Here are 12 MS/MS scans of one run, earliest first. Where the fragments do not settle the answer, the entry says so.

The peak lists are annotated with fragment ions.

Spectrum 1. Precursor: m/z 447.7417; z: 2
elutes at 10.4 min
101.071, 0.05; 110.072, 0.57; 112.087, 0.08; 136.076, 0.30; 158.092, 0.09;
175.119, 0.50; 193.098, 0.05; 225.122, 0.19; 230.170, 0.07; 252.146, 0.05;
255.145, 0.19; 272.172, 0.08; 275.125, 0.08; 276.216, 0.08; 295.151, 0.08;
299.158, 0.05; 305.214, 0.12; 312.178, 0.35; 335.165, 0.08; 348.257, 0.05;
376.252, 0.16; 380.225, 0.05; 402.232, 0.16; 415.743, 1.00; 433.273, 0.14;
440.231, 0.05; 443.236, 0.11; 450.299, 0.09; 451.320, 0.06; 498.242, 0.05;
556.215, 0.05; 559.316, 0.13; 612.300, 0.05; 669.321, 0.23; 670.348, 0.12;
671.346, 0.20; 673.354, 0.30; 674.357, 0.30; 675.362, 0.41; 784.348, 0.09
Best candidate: no confident match

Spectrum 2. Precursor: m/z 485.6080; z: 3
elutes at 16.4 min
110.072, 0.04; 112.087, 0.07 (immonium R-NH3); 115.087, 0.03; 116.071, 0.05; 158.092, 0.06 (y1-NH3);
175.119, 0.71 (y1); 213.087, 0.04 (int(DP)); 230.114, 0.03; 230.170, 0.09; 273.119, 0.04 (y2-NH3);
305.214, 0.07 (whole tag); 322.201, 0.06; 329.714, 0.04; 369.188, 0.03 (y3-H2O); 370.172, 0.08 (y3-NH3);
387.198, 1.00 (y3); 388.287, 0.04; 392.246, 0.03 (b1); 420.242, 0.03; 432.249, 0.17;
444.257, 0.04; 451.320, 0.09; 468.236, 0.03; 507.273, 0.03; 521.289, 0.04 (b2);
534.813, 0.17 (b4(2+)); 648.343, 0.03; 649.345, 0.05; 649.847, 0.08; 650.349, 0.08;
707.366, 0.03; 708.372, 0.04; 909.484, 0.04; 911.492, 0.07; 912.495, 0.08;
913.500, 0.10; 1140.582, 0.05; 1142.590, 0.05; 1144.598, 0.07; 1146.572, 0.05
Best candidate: (+304.21)-SEK(+304.21)DPDR
Estimated probability: 65%

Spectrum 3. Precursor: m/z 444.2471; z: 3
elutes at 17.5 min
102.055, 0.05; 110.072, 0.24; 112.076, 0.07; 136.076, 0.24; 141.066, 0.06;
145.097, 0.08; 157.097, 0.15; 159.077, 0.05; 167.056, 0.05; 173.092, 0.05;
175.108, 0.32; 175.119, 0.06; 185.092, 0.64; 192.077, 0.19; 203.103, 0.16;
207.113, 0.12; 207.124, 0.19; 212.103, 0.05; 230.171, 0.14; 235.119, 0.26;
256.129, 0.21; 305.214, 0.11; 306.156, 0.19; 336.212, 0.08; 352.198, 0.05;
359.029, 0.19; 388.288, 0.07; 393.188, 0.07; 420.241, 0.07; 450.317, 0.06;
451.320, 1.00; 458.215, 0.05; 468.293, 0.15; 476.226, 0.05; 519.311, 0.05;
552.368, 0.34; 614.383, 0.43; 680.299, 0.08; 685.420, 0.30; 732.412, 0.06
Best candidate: no reliable match

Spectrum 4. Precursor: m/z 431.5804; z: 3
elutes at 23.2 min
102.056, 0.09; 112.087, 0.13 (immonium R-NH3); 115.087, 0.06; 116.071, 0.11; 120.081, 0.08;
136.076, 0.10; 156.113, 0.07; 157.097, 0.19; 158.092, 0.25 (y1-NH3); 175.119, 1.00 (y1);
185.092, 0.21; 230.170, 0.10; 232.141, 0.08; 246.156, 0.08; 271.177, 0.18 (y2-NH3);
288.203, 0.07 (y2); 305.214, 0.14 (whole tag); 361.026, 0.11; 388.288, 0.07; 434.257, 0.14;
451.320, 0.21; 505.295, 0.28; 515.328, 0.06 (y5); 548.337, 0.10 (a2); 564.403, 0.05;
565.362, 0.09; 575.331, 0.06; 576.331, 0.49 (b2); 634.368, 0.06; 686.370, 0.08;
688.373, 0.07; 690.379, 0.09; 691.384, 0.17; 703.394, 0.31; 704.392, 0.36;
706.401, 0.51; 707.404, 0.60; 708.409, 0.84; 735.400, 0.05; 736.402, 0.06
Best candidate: (+304.21)-DRSDGGIIR
Estimated probability: 65%

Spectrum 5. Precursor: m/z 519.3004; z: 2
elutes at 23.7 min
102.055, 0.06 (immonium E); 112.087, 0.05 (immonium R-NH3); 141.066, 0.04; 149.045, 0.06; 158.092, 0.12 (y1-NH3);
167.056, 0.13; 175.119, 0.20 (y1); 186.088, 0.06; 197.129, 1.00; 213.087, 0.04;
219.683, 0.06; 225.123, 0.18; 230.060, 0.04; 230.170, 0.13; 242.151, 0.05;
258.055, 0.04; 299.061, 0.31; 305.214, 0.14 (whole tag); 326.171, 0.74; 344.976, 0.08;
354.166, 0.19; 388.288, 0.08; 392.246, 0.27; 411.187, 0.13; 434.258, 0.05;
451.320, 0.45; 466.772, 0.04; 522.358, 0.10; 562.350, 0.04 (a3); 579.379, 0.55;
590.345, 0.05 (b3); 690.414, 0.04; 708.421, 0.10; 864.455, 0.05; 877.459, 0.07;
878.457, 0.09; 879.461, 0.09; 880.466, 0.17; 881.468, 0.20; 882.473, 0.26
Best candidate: (+304.21)-VGEVSSR
Estimated probability: 35%

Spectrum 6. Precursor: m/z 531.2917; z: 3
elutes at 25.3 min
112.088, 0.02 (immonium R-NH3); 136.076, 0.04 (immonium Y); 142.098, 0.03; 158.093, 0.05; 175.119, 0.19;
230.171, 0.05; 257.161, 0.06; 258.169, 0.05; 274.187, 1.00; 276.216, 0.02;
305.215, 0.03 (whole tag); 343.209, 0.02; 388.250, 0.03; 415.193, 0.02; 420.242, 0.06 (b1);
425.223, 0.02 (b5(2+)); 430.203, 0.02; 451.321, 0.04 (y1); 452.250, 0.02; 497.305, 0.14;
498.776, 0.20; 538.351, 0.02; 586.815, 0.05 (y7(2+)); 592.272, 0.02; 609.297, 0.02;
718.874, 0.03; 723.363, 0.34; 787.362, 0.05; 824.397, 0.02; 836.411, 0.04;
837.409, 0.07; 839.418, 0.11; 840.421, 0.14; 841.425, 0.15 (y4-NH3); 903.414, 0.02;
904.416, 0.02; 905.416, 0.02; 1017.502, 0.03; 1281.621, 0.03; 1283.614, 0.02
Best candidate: (+304.21)-DTRGDYEK(+304.21)
Estimated probability: 50%

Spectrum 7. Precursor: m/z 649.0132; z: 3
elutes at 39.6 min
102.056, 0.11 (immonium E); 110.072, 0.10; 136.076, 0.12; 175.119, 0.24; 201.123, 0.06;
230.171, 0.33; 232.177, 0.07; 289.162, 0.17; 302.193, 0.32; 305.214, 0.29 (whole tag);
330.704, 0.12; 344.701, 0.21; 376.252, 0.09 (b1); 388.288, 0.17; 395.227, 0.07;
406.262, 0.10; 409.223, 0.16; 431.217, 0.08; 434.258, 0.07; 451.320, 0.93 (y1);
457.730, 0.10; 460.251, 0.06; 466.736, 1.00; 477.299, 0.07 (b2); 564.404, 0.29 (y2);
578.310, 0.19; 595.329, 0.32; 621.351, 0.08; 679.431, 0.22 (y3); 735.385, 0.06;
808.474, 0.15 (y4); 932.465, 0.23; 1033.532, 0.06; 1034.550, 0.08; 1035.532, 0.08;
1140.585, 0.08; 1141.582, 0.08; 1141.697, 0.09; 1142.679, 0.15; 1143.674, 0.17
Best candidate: (+304.21)-ATPC(+57.02)TTSNEDLK(+304.21)
Estimated probability: 90%

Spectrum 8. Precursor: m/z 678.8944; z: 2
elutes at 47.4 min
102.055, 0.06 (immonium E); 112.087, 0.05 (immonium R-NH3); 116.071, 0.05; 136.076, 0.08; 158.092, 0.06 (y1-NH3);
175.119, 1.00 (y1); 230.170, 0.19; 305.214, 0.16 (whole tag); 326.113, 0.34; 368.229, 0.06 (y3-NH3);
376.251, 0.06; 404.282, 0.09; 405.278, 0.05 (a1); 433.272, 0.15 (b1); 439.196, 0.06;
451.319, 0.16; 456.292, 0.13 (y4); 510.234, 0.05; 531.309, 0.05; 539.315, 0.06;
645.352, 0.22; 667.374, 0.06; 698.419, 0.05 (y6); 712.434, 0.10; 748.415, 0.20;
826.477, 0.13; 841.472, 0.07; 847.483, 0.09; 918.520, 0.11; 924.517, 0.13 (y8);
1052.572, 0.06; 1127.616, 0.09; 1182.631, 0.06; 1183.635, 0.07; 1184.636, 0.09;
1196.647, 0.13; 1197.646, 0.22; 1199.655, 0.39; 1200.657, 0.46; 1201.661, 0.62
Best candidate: (+304.21)-QPEIEAPIR
Estimated probability: 70%

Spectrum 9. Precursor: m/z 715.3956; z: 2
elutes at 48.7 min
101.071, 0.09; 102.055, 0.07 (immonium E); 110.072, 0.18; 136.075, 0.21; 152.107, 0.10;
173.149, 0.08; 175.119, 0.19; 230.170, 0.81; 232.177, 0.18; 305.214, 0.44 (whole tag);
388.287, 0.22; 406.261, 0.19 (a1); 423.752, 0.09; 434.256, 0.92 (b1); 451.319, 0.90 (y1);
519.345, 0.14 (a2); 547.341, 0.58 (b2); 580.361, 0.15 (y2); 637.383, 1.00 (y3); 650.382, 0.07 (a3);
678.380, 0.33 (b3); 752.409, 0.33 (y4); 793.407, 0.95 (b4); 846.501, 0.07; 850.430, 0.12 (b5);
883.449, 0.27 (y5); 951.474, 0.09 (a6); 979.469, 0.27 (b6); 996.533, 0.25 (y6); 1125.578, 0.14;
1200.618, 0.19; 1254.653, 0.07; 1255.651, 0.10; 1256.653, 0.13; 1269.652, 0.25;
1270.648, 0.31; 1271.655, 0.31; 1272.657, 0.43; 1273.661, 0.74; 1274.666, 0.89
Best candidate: (+304.21)-ELMDGEK(+304.21)
Estimated probability: 90%

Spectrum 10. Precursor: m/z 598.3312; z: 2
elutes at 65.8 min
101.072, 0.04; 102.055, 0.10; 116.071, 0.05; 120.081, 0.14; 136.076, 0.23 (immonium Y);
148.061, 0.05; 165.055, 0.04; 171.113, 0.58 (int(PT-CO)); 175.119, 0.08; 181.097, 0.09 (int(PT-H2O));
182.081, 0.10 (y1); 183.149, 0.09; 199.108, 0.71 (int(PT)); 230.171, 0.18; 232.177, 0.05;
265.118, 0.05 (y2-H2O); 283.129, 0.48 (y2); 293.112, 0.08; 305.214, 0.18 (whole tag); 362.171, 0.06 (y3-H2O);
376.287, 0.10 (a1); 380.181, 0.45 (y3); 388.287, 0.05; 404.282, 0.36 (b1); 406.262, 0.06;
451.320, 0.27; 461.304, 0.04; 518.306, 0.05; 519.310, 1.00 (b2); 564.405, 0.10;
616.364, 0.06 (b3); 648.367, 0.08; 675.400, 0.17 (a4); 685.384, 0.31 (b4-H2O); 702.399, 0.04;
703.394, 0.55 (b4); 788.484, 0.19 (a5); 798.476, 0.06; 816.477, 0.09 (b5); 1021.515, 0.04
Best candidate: (+304.21)-VDPSIPTY
Estimated probability: 95%

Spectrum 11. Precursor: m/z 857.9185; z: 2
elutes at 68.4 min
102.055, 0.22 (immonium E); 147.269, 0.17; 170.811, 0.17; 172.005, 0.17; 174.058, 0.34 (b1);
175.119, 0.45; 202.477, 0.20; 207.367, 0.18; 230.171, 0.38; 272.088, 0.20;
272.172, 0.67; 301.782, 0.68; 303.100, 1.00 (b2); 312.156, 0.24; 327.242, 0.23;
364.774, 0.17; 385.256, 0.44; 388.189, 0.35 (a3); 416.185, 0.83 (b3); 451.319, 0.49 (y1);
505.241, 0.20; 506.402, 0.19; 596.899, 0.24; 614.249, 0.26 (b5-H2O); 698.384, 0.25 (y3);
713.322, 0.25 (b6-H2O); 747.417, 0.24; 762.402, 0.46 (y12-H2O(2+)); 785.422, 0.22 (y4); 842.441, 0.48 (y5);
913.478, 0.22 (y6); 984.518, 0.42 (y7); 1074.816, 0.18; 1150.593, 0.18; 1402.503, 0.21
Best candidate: (+42.01)-MEIESVAAGSC(+57.02)SK(+304.21)
Estimated probability: 99%

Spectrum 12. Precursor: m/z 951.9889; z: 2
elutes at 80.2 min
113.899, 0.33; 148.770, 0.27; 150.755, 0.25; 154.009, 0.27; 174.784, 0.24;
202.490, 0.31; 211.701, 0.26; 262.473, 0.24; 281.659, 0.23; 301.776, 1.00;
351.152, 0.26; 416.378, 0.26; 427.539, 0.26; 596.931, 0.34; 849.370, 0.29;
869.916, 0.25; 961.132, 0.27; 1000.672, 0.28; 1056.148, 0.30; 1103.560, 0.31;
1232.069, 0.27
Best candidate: none found

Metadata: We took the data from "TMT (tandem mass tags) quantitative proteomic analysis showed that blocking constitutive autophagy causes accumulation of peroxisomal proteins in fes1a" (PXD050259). Derived from Arabidopsis thaliana. The sample: material: seedlings; medium: MS solid medium. Proteins were cut into peptides with trypsin. MS/MS on Q Exactive HF, fragmentation by HCD.